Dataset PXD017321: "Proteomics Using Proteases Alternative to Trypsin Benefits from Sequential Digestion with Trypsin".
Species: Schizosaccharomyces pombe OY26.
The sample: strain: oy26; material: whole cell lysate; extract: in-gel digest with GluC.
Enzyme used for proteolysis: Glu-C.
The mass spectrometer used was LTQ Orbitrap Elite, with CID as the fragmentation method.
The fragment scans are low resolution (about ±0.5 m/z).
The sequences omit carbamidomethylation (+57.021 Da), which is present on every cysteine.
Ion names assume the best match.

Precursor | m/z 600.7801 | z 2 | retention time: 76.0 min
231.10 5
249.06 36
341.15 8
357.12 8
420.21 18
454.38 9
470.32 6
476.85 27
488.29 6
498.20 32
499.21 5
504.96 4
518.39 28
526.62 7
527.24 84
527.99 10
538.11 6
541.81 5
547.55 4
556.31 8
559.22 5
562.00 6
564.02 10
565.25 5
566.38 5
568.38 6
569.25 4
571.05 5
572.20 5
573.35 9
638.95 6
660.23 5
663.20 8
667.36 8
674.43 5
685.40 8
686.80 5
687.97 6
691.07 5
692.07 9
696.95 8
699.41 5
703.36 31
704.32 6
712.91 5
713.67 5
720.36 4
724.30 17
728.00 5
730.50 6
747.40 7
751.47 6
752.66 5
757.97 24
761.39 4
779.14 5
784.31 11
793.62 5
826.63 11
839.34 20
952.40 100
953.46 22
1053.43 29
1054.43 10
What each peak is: {"y2": 249.06, "y6": 703.36, "b4": 498.20, "b6": 724.30, "b7": 839.34, "b7(2+)": 420.21, "b8": 952.40, "b8(2+)": 476.85, "b9": 1053.43, "b9(2+)": 527.24, "y2-H2O": 231.10, "b4 M+1": 499.21, "y6 M+1": 704.32, "b8 M+1": 953.46, "b9 M+1": 1054.43}
Top hit: HVNFPEDITE
Estimated confidence: 99%
PTMs: none
Chemical formula: C53H77N13O19
Mass error: -0.2 ppm
Share of listed intensity explained: 56%
Backbone bonds with an ion: 5 of 9
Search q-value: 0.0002
From protein: C-1-tetrahydrofolate synthase, cytoplasmic (SPBC839.16, Q8WZJ7)
Protein positions: 67-76
Taxon: Schizosaccharomyces pombe